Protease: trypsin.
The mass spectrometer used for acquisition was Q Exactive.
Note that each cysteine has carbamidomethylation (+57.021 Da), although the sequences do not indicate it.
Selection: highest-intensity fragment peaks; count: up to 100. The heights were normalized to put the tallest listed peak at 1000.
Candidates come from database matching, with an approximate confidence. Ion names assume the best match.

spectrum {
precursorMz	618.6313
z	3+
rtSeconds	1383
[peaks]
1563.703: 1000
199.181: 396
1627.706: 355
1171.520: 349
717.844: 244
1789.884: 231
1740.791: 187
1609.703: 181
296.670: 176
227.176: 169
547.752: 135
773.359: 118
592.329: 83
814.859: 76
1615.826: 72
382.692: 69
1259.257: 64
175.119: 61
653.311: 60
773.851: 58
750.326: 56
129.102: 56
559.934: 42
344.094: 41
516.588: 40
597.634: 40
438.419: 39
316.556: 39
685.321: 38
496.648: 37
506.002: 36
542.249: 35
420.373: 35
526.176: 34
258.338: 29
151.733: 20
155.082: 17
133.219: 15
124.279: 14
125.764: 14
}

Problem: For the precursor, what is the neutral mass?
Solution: With 1.00728 as the proton mass, (m/z − 1.00728) × 3 = 1852.872 Da.

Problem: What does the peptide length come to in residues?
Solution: Number of residues: 15.

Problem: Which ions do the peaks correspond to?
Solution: y1+ at 175.119; a2+ at 199.181; b2+ at 227.176; y4++ at 296.670; y6++ at 382.692; y9++ at 547.752; y4+ at 592.329; y11++ at 685.321; y13-CH4SO+ at 1563.703; y13-H2O+ at 1609.703; y13+ at 1627.706; y14+ at 1740.791

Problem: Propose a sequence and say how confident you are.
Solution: LLEEM[+15.9949]KNSEGDFNRR (almost certain, 99%)